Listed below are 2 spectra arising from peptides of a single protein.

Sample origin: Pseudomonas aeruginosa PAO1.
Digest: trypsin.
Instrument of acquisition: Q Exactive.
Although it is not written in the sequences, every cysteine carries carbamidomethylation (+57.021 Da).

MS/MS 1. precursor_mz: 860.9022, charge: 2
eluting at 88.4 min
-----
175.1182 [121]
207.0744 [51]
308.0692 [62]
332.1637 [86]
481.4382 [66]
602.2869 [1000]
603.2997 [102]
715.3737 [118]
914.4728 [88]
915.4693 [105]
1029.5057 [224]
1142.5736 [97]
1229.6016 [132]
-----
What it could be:
1) LAM[+15.9949]CSLDAQIPSQDR (confidence 99%)
Peak assignments: 175.1182 y1, 332.1637 b3, 602.2869 y5, 715.3737 y6, 914.4728 y8, 1029.5057 y9, 1142.5736 y10, 1229.6016 y11

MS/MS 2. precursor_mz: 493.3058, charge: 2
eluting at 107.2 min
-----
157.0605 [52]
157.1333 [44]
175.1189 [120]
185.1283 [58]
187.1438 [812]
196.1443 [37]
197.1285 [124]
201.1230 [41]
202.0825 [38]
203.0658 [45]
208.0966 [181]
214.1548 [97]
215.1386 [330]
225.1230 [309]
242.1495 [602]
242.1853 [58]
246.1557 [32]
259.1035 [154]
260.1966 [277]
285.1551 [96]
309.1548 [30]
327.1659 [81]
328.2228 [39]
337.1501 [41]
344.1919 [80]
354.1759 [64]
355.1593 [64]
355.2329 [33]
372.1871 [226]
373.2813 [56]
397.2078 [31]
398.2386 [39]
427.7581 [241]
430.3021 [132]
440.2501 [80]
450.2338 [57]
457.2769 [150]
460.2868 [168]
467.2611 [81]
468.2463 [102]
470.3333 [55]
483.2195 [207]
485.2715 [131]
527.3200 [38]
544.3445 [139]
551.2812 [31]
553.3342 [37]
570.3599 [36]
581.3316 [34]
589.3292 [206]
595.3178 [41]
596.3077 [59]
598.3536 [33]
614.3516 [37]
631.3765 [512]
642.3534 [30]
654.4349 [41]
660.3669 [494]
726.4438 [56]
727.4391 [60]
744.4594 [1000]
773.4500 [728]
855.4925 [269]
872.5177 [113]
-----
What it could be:
1) LQLSNGLLK (confidence 99%)
Peak assignments: 201.1230 LS internal, 202.0825 SN internal, 214.1548 a2, 225.1230 b2-17, 242.1495 b2, 242.1853 y2-18, 259.1035 SNG internal, 260.1966 y2, 285.1551 NGL internal, 355.2329 b3, 372.1871 LSNG internal, 373.2813 y3, 398.2386 NGLL internal, 427.7581 y8-18^2+, 430.3021 y4, 527.3200 y5-17, 544.3445 y5, 595.3178 b6-18, 596.3077 b6-17, 614.3516 y6-17, 631.3765 y6, 726.4438 y7-18, 727.4391 y7-17, 744.4594 y7, 855.4925 y8-17, 872.5177 y8
Probably mixed in: TLLAETLAR, charge 2, m/z 494.30; its peaks: 175.1189 y1, 215.1386 b2, 246.1557 y2, 328.2228 b3, 460.2868 y4, 589.3292 y5, 660.3669 y6, 773.4500 y7

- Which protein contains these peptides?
  Beta sliding clamp (dnaN, Q9I7C4).

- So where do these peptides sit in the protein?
  LAMCSLDAQIPSQDR (177-191), LQLSNGLLK (284-292).

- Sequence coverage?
  24 of 367 residues covered (7%).